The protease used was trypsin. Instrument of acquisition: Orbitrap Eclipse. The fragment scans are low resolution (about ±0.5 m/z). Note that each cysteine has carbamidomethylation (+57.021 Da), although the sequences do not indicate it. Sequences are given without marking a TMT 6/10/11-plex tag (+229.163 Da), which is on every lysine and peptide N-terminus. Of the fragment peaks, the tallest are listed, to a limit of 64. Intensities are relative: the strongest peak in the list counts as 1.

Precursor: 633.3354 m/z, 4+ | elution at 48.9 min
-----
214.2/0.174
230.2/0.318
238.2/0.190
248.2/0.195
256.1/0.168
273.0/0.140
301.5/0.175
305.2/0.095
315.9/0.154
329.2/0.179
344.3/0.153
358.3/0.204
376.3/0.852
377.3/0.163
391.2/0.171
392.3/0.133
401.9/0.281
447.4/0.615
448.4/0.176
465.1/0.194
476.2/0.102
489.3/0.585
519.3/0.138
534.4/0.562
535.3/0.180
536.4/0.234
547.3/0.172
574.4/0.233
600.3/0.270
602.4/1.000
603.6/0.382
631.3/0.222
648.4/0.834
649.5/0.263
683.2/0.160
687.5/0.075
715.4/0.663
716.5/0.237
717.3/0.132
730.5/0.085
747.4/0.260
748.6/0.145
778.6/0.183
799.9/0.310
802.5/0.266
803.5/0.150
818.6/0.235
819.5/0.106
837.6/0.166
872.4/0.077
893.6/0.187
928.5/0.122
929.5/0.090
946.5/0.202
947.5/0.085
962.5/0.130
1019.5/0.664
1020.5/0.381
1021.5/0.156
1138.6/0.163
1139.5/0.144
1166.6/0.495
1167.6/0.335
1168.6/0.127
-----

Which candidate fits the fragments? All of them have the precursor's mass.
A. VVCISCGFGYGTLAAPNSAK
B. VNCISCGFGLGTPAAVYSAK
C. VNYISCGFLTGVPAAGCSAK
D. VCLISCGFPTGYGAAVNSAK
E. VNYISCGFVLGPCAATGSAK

Candidate D. Matched b and y ions stand at 6 for A, 9 for B, 5 for C, 17 for D and 6 for E.

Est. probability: 99%
Assignments:
329.2 → b1
358.3 → y1-H2O or b4(2+)
376.3 → y1
377.3 → y1 M+1
447.4 → y2
448.4 → y2 M+1
489.3 → b2
534.4 → y3
535.3 → y3 M+1
574.4 → a3
602.4 → b3
648.4 → y4
649.5 → y4 M+1
683.2 → y12(2+) or b10(2+)
687.5 → a4
715.4 → b4
716.5 → b4 M+1
730.5 → y5-NH3
747.4 → y5
748.6 → y5 M+1
802.5 → b5
803.5 → b5 M+1
818.6 → y6
819.5 → y6 M+1
872.4 → y7-NH3
946.5 → y8
947.5 → y8 M+1
962.5 → b6
1019.5 → b7
1020.5 → b7 M+1
1138.6 → a8
1166.6 → y10 or b8